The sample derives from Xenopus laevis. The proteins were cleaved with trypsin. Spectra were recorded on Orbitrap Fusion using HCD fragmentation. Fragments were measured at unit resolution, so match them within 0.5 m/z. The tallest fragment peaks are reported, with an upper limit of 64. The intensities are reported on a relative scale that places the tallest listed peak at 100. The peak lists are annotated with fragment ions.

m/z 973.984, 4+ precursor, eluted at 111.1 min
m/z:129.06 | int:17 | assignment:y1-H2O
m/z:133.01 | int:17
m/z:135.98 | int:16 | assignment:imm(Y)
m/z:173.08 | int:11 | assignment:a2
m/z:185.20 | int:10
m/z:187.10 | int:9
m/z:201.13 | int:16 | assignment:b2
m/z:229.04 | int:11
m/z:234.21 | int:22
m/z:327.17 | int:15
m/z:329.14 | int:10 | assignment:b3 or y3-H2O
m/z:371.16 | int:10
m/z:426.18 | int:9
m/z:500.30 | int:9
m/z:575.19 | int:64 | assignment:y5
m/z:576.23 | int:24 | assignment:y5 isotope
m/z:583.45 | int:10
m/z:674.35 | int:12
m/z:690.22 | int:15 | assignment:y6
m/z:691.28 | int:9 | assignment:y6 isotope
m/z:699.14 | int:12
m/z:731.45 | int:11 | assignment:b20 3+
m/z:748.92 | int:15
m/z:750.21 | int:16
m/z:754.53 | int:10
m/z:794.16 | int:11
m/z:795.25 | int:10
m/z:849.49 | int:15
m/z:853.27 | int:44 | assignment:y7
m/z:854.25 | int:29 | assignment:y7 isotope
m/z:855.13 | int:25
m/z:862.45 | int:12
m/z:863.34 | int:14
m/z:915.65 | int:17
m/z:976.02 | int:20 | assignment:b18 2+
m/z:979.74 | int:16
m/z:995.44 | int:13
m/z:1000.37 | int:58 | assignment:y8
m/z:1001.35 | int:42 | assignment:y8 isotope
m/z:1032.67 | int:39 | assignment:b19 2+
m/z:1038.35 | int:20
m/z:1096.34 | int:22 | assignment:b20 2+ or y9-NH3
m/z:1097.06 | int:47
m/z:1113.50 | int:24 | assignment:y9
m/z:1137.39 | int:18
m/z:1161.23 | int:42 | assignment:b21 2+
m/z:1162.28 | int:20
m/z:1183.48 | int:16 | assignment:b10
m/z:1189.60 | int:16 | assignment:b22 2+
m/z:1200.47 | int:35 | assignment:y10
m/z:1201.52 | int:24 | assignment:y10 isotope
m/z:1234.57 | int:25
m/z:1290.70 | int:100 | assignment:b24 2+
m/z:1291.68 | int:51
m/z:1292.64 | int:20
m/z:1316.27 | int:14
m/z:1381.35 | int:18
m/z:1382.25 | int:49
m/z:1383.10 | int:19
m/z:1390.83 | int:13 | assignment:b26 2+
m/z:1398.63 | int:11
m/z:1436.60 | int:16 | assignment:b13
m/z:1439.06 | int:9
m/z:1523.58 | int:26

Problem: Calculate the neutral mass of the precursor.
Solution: It is 3891.907 Da, since (m/z − 1.00728) × 4 gives that value.

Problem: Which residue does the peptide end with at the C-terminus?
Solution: K (lysine).

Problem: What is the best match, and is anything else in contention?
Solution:
* LSQYQEPHSLPGVRVDSGIQEGSDISIFYDPMISK, probability 99%

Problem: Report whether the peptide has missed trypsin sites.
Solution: Missed sites: 1, after R14.

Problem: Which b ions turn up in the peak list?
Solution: b2, b10, b13, b18, b19, b20, b21, b22, b24 and b26.